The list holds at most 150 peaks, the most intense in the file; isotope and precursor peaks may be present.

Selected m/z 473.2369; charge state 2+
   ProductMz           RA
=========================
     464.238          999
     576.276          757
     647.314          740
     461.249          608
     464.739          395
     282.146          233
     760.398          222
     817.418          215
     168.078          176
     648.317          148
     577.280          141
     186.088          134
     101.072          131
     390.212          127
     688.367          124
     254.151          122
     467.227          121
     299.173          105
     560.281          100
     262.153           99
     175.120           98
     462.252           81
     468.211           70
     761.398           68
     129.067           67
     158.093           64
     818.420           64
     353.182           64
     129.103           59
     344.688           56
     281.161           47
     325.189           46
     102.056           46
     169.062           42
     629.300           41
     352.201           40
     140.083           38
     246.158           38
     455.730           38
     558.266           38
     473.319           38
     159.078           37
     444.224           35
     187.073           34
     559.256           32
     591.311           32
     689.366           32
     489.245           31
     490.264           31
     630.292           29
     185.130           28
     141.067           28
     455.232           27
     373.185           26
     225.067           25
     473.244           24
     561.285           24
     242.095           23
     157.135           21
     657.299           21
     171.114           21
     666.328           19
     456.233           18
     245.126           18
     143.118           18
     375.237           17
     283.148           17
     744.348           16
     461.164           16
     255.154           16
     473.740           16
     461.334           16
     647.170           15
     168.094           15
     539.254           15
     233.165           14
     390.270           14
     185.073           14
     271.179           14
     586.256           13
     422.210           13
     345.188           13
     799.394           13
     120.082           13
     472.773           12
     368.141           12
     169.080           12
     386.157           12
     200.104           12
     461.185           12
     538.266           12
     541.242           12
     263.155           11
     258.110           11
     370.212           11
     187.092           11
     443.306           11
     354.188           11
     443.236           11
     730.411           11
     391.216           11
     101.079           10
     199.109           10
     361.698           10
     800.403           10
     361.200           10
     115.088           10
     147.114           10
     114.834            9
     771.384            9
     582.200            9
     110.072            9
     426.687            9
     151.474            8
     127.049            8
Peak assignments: {"101.072": "a(2)", "102.056": "immonium E", "129.067": "b(2)", "158.093": "y(1)-NH3", "175.120": "y(1)", "258.110": "b(3)", "344.688": "y(6)(2+)", "345.188": "y(6)(2+) 13C", "375.237": "y(3)", "464.238": "precursor-H2O(2+)", "464.739": "precursor-H2O(2+) 13C", "490.264": "y(4)", "591.311": "y(5)", "688.367": "y(6)", "689.366": "y(6) 13C", "799.394": "y(7)-H2O", "800.403": "y(7)-H2O 13C"}
Call: GAEPTDTVR (near certain)
Elemental formula: C38H64N12O16
Calculated monoisotopic mass: 944.4563 Da
Precursor mass error: +3.1 ppm
Matched intensity: 26%
Bonds covered: 6 of 8
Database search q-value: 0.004
Neutral mass: 944.459 Da
Stretches of unproven order: G1-A2, T7-V8
Probably mixed in: QGLADAQSR [z=2] - b(2) 186.088, y(2) 262.153, b(3) 299.173, b(4) 370.212, y(3) 390.212, y(4) 461.249, y(5) 576.276, y(6) 647.314, y(7) 760.398, y(8) 817.418

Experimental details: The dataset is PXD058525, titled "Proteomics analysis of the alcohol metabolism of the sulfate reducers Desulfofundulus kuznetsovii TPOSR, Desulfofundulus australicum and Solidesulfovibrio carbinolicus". Recorded for this sample: material: cells; genotype: wild type; treatment: electron donor: methanol; dose: 20 mM; medium: sulfate basal medium with cobalt and vitamin B12; time: mid-exponential phase. Digestion protease: trypsin. Spectra from Orbitrap Exploris 480, fragmentation method HCD.